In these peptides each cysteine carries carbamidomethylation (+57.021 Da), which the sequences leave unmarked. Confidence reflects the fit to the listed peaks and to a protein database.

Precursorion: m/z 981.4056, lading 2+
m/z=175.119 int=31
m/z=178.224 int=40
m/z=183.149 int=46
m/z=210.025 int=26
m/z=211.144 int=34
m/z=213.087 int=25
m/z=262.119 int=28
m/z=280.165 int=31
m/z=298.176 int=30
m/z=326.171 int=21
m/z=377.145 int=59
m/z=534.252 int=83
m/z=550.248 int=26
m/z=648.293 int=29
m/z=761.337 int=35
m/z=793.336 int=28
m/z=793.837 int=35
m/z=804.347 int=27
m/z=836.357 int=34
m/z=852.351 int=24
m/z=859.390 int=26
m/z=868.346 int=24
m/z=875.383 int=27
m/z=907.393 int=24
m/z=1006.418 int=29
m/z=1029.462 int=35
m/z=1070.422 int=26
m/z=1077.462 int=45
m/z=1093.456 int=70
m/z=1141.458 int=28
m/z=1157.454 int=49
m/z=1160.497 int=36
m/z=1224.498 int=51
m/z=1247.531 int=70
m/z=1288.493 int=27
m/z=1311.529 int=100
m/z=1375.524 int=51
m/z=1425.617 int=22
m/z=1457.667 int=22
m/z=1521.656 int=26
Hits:
* FNDPLSMSM(ox)AGM(ox)NPMMR (0.50)
* FNDPLSM(ox)SM(ox)AGMNPMMR (0.45)
The fragments leave the site open.
Fragment matches (first sequence): 175.119 [y1]; 262.119 [b2]; 280.165 [internal-PLS-H2O]; 298.176 [internal-PLS]; 326.171 [internal-DPL]; 377.145 [b3]; 534.252 [y4]; 648.293 [y5]; 761.337 [y14-CH4SO 2+]; 793.336 [y14 2+]; 793.837 [y14 2+ iso1]; 852.351 [y7]; 859.390 [y8-CH4SO]; 1070.422 [y9]; 1093.456 [y10-CH4SO]; 1157.454 [y10]; 1224.498 [y11-CH4SO]; 1288.493 [y11]; 1311.529 [y12-CH4SO]; 1375.524 [y12]; 1521.656 [y14-CH4SO]

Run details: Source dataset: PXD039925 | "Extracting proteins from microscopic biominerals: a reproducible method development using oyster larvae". Sampled organism(s): Magallana hongkongensis. Sample conditions: material: larval shell; time: larva. Protease used: trypsin. Instrument used: Orbitrap Fusion Lumos. Fragmentation used: HCD.